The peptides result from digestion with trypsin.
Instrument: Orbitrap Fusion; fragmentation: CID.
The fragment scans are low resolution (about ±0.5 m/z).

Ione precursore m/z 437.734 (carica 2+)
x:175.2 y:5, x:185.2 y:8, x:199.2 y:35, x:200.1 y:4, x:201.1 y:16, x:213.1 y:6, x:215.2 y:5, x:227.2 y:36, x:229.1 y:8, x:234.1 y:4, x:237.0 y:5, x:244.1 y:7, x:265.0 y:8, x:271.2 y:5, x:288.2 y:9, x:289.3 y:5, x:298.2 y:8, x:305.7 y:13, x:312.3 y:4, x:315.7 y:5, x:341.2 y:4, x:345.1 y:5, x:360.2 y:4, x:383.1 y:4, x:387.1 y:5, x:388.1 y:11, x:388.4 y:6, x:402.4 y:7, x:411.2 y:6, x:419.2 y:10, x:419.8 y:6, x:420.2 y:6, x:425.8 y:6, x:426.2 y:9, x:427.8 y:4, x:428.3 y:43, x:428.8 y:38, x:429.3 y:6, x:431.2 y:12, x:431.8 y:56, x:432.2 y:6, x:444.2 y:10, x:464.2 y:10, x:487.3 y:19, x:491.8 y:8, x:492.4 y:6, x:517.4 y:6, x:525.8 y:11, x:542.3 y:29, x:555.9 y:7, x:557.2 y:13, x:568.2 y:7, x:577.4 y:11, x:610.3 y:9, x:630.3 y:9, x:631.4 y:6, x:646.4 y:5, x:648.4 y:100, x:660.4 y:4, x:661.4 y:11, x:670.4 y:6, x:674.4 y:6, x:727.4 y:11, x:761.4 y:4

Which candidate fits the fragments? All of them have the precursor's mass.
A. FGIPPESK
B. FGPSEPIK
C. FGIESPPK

FGIESPPK (C).

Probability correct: 99%
Ions assigned: y4 428.3 | parent-H2O(2+) 428.8 | y2-NH3 227.2 | y5 557.2 | y7 727.4 | y2 244.1 | y6 670.4 | y4-NH3 411.2 | y3 341.2